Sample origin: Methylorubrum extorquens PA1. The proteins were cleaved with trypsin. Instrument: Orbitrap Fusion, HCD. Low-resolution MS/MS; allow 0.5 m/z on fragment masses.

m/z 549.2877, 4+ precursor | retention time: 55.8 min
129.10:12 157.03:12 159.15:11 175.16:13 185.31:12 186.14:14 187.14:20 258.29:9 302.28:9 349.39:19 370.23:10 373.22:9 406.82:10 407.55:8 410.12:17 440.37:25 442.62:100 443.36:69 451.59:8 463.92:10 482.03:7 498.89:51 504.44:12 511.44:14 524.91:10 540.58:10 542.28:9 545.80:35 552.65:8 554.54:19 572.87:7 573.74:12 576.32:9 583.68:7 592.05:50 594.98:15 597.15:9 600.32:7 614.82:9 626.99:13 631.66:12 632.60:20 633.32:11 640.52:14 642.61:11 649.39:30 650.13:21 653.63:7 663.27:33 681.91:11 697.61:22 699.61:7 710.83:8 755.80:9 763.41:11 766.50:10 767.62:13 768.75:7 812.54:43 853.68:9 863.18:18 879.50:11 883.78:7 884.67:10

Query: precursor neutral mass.
Neutral mass: 2193.122 Da; formula: (m/z − 1.00728) × 4.

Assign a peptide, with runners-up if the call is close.
EGLLKENIDGEALDWAHKR
Estimated probability: 99%

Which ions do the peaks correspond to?
175.16,y_1
440.37,y_3
511.44,y_4
349.39,y_5++
812.54,y_6
406.82,y_6++
498.89,y_8++
592.05,y_10++
649.39,y_11++
187.14,b_2
766.50,b_7-H2O
697.61,y_5 or y_12-NH3++
159.15,Imm-W

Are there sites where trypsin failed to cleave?
The sequence shows 2: after K5 and K18.

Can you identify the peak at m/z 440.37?
It is y_3 at m/z 440.37: the last 3 residues (HKR), charge 1+.

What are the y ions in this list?
y1, y3, y4, y5, y6, y8, y10 and y11.

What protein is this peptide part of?
Cobaltochelatase subunit CobT (cobT, A0AAX3WCK7), residues 509 to 527; the same sequence is also encoded elsewhere (other genes: 1).